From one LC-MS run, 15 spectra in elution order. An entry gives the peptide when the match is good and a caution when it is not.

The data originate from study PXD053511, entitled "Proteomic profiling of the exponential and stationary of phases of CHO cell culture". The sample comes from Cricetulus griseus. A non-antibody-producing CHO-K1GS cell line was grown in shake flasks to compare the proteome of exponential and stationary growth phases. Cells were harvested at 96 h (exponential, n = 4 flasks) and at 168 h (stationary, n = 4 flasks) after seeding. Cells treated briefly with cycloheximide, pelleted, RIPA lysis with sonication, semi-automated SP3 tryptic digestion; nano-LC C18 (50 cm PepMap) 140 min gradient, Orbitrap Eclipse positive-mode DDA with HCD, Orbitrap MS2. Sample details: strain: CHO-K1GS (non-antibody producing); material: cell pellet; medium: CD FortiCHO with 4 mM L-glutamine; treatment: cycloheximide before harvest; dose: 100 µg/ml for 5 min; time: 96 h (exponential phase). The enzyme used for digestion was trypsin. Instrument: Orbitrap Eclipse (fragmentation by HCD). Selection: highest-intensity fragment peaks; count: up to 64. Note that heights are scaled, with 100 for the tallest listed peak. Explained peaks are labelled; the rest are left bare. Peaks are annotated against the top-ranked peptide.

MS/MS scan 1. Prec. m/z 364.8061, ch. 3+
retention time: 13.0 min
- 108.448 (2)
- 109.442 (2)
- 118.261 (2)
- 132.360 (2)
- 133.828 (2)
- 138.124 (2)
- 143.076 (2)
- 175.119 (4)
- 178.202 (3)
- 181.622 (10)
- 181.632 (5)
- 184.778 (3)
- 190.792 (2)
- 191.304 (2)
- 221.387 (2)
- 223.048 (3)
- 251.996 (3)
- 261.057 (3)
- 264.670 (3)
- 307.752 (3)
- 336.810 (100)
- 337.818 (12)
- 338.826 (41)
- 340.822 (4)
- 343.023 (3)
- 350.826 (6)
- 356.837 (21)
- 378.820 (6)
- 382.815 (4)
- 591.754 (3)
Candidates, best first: no reliable match

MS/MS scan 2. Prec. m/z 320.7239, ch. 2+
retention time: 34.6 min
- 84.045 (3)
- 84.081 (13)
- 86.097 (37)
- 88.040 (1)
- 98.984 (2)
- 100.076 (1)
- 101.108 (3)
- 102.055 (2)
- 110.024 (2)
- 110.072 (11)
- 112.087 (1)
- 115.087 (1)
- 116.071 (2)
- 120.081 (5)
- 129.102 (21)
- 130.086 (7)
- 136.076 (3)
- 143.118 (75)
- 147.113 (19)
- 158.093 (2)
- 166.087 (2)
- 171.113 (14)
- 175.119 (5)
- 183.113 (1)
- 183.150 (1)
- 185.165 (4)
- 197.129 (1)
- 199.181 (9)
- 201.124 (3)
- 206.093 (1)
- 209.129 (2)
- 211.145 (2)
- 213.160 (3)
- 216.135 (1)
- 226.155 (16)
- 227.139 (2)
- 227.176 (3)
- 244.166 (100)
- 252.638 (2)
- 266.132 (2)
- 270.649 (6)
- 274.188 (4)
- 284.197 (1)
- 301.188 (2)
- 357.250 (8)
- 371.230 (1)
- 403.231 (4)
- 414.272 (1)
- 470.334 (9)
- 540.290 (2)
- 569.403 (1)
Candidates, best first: unassigned

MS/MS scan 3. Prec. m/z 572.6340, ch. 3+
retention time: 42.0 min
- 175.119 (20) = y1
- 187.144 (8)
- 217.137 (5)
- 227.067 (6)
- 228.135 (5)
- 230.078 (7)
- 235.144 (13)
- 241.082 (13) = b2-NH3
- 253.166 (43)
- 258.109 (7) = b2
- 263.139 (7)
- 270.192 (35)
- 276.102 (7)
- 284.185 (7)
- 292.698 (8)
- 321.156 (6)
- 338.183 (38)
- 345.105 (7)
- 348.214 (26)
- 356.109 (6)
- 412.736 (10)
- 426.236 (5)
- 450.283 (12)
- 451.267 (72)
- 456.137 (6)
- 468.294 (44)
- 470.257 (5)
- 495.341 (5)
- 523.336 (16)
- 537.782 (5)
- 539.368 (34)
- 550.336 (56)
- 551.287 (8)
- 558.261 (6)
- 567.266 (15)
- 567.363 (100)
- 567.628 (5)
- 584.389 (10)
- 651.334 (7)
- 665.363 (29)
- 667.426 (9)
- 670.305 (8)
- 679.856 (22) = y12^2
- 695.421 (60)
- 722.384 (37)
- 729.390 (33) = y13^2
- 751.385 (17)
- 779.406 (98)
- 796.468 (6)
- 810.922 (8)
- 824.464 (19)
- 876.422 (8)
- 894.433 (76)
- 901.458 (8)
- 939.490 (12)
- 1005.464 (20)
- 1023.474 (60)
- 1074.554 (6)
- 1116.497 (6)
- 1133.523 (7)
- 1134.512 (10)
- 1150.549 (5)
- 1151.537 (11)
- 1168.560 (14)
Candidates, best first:
* QEVGSHGRDTRGIFR picked at isotope +1: 15%
* AEGQQLGPQERALYR: 10%

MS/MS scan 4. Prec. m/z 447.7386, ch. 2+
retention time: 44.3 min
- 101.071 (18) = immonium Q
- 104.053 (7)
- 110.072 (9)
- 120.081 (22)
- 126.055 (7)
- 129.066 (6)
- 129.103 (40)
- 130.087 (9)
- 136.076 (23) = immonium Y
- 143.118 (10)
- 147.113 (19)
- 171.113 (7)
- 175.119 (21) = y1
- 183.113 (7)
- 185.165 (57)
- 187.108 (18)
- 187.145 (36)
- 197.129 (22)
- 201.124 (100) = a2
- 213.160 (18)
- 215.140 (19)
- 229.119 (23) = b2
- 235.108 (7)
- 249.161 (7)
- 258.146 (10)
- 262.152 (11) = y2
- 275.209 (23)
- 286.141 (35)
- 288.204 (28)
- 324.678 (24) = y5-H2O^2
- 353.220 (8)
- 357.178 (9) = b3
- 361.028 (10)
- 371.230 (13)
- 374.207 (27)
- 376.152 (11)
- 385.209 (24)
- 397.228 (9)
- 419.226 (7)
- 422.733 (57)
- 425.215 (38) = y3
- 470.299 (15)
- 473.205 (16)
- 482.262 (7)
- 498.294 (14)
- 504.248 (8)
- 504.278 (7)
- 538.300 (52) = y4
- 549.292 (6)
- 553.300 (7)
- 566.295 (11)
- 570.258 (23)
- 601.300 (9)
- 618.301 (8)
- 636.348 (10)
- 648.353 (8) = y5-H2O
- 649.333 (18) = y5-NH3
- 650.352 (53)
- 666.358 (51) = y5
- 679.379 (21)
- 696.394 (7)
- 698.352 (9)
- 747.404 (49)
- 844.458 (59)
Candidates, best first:
* DLQIYSR: 80%
Probable second peptide in the scan: VLDGIPPPYDKK (3+), giving y1 147.113, b2 213.160, y2 275.209, b4 385.209, b5 498.294, y4 553.300, y5 650.352, y6 747.404, y7 844.458

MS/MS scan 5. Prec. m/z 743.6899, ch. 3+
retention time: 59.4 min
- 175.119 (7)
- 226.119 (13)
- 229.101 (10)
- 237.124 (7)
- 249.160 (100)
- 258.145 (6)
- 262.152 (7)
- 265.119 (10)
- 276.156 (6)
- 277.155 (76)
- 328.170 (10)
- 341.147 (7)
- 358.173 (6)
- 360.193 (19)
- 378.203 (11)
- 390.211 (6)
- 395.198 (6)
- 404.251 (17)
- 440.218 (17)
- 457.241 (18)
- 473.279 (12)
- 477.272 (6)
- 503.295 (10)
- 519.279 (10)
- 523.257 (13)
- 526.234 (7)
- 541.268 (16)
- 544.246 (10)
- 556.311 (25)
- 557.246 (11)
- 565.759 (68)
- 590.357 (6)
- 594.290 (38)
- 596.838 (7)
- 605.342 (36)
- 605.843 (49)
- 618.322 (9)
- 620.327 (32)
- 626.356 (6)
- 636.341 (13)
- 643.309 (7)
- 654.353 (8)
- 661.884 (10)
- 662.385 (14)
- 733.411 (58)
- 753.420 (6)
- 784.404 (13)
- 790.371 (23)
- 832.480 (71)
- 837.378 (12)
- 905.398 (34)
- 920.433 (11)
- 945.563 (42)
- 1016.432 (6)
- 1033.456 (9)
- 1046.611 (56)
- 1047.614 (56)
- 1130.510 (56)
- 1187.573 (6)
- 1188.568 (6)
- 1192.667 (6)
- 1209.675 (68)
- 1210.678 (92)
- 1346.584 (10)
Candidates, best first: no confident match
A peptide near this m/z would explain some peaks: YLYTLVITDKEK (2+), giving y2 276.156, b2 277.155, y3 404.251, b3 440.218, y4 519.279, b4 541.268, y5 620.327, b5 654.353, y6 733.411, b6 753.420, y7 832.480, y8 945.563, y9 1046.611, y10 1209.675, b10 1210.678

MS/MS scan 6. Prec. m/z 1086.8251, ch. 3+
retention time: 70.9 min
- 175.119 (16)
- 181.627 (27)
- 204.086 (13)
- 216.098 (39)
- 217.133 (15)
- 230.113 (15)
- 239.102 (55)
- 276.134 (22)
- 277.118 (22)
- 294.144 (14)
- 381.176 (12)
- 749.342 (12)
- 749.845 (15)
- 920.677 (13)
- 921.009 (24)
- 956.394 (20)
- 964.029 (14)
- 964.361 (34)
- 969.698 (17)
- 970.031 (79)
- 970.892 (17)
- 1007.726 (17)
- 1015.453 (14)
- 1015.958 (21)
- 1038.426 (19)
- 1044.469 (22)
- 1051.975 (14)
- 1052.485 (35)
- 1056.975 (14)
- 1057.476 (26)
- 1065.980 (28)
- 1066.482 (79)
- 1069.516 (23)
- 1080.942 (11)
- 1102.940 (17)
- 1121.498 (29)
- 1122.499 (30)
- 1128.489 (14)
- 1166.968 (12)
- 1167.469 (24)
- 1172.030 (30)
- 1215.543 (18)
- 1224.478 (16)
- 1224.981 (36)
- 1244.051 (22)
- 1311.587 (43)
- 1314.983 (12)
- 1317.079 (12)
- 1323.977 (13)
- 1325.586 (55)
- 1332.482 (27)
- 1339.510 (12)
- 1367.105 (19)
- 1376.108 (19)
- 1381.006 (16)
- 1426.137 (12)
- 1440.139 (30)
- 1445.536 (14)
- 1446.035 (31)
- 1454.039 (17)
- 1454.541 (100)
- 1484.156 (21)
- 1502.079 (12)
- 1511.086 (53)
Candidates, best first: unassigned

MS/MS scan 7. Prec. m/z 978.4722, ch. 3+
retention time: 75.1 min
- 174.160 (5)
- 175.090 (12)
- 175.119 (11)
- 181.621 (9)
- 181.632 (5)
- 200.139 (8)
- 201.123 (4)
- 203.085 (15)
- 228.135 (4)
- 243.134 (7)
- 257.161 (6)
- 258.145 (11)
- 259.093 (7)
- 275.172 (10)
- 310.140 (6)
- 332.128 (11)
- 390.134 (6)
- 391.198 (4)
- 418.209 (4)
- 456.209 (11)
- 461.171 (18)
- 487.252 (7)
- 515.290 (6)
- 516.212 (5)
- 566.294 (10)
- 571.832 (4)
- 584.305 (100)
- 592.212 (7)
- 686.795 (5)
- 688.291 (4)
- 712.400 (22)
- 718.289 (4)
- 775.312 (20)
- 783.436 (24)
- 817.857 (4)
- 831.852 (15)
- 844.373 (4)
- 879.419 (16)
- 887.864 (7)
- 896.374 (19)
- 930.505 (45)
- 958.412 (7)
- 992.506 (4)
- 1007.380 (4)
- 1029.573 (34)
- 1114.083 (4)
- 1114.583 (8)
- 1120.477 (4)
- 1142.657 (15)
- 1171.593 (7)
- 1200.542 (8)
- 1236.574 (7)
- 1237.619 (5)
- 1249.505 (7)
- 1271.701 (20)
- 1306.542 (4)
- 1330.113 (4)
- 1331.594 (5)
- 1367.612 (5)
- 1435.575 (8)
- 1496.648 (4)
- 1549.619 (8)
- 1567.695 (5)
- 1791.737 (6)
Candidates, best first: unidentified

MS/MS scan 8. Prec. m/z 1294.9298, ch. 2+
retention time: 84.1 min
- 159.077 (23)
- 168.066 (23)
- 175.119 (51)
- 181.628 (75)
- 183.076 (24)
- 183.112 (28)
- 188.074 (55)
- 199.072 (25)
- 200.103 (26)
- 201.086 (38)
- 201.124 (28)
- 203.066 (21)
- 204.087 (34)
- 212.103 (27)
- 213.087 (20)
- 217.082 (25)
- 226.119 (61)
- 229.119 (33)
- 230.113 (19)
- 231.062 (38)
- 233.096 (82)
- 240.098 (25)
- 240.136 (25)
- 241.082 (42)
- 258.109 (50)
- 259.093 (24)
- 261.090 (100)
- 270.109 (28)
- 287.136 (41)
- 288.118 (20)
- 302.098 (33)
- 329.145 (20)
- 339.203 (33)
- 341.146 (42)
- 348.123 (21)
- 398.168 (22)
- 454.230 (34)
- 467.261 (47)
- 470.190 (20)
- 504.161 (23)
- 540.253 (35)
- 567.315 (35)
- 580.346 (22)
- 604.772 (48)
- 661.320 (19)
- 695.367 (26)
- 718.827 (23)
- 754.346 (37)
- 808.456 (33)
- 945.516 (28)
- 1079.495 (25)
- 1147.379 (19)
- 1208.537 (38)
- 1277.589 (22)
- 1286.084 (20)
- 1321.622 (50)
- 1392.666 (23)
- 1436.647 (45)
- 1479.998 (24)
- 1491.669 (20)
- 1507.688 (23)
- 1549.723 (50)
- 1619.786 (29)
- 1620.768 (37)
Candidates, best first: unidentified

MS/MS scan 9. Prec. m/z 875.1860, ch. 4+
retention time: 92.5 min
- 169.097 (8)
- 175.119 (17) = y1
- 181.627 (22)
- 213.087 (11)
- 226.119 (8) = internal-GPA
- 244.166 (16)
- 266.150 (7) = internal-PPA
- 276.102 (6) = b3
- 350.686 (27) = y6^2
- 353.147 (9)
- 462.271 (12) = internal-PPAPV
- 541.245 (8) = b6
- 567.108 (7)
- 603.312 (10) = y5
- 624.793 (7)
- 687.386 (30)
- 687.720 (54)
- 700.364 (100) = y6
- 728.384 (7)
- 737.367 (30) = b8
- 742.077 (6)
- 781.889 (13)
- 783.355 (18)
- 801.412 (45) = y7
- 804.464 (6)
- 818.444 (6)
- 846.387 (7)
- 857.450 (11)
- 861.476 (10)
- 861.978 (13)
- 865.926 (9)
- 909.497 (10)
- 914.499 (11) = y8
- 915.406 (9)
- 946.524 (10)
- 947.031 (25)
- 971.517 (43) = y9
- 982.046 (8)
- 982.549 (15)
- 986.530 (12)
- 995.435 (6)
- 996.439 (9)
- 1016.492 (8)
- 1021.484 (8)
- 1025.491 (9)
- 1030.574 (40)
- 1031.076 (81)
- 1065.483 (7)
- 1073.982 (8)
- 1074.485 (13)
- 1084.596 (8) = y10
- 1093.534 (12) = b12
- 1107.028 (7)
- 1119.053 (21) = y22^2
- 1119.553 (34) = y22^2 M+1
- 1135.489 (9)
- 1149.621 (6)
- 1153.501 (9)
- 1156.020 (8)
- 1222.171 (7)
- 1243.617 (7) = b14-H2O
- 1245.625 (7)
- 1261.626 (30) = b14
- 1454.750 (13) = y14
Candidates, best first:
* GAM(+15.99)PPAPVPTGTPAPPGPATMMPDGTLGLTPPTTER: 90%
PTMs: oxidation on M3
Chemical formula: C152H245N39O49S3
Matched intensity: 43%
Organism: Cricetulus griseus

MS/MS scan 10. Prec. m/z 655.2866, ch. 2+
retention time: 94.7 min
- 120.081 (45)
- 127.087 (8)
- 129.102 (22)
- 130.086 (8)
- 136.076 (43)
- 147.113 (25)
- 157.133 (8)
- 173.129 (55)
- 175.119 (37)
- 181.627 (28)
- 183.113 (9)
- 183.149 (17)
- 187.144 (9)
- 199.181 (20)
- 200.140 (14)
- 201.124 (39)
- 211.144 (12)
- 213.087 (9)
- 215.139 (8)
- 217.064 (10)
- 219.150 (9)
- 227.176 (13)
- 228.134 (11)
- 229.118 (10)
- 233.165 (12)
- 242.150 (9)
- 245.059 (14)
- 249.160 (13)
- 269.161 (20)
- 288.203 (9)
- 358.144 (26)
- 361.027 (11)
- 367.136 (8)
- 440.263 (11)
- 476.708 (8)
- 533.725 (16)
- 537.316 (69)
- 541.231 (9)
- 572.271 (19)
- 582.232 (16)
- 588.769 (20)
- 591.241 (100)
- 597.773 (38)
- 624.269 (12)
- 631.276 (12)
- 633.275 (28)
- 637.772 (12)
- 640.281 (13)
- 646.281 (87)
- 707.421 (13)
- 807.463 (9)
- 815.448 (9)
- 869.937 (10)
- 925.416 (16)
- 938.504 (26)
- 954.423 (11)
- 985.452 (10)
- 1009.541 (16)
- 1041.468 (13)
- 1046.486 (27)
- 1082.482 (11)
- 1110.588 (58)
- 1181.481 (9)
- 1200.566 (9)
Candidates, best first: no confident match

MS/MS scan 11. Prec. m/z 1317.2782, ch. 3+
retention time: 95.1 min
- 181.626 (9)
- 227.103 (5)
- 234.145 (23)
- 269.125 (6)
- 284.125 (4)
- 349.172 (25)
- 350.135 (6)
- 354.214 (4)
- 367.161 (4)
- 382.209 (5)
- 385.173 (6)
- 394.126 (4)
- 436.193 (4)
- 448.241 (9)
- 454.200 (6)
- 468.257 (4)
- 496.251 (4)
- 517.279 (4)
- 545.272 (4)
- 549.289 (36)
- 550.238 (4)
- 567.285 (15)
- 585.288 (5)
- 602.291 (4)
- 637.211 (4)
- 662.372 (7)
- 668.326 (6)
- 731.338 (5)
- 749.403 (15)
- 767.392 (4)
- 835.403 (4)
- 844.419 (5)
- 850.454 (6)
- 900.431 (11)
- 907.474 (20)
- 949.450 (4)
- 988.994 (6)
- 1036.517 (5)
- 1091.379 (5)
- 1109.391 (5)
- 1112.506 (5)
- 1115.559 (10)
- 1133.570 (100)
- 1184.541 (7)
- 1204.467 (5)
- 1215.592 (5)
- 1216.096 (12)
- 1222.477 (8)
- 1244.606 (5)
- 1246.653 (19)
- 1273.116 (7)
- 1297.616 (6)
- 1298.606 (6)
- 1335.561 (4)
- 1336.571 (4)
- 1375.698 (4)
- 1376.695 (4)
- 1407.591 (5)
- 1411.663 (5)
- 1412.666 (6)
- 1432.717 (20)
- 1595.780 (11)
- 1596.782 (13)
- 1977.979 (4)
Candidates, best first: none found

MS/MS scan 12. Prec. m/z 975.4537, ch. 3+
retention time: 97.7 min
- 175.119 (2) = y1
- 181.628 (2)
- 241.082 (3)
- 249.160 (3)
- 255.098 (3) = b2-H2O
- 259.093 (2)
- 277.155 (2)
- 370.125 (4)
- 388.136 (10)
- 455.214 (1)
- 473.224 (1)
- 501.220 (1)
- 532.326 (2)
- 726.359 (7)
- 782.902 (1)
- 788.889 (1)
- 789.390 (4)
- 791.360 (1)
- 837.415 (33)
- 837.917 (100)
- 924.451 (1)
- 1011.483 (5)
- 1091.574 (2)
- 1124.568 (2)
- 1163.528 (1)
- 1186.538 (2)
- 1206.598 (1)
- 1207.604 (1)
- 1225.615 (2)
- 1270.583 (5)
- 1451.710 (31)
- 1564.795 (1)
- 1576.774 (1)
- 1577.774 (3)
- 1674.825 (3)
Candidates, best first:
* (+42.01)-TEIPAPLSYFQNAQMSEDSHSSSTVR: 50%

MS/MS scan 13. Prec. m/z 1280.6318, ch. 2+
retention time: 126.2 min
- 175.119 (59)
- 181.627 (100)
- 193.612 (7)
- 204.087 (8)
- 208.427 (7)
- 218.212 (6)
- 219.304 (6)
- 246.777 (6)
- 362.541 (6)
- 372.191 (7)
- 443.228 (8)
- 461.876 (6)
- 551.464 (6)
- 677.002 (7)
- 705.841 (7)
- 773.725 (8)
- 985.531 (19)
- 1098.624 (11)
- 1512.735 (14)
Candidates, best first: unassigned

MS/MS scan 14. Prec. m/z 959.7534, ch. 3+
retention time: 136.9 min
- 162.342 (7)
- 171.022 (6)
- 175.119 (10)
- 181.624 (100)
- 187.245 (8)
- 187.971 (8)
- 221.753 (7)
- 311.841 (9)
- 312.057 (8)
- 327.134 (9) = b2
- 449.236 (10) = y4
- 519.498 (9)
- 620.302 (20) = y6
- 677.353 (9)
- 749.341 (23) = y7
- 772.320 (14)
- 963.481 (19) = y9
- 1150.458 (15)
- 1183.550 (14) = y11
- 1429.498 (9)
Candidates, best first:
* YYYEDTLTLEC(+57.02)QDGYTLEGNSQSK: 90%
PTMs: carbamidomethylation on C11
Chemical formula: C124H181N29O48S
Matched intensity: 30%

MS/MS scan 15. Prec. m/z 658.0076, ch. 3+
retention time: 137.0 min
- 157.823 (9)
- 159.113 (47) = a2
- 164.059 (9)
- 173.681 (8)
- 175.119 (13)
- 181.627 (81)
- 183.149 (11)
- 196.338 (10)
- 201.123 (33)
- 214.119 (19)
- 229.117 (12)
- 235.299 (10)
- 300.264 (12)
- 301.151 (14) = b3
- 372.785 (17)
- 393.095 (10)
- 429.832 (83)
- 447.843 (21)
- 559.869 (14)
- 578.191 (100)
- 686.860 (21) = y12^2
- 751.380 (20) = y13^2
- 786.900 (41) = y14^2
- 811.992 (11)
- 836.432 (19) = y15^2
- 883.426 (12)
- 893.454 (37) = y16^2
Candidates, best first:
* SVNVAEGLIEDHFDVTVK: 90%
PTMs: none
Chemical formula: C87H138N22O30
Matched intensity: 29%
Organism: Cricetulus griseus